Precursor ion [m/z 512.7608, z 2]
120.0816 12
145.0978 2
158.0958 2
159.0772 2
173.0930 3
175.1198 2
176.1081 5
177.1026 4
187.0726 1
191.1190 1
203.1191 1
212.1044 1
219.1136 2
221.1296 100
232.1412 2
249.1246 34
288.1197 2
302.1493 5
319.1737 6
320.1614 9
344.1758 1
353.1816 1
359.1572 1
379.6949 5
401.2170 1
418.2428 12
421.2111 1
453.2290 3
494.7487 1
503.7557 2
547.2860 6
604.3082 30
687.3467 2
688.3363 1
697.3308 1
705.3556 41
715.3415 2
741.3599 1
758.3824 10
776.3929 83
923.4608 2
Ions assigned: a2+ at 221.1296; y8+ at 776.3929; y7+ at 705.3556; b2+ at 249.1246; y6+ at 604.3082; y4+ at 418.2428; imm(F) at 120.0816; y8-H2O+ at 758.3824; b3+ at 320.1614; y3+ at 319.1737; y5+ at 547.2860; y8-H2O++ at 379.6949; b3-H2O+ at 302.1493; y9-H2O++ at 453.2290; internal AT at 173.0930; y1+ at 175.1198; y9+ at 923.4608; internal TGE at 288.1197; y7-H2O+ at 687.3467; y2+ at 232.1412; internal FA at 219.1136; internal AT-CO at 145.0978; precursor-H2O++ at 503.7557; internal TG at 159.0772; b4+ at 421.2111; internal FA-CO at 191.1190; internal ATGE at 359.1572; internal GE at 187.0726; y7-H2O++ at 344.1758; b7-H2O+ at 688.3363; y7++ at 353.1816; y4-NH3+ at 401.2170
Putative peptide: TFATGEVSGR
How sure: 99%
Explained intensity: 96%; Protein: Phenylethanolamine N-methyltransferase (PNMT, P11086); Location: 64-73; Measured neutral mass: 1023.507 Da

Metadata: Sample origin: Homo sapiens. Fragmented using HCD.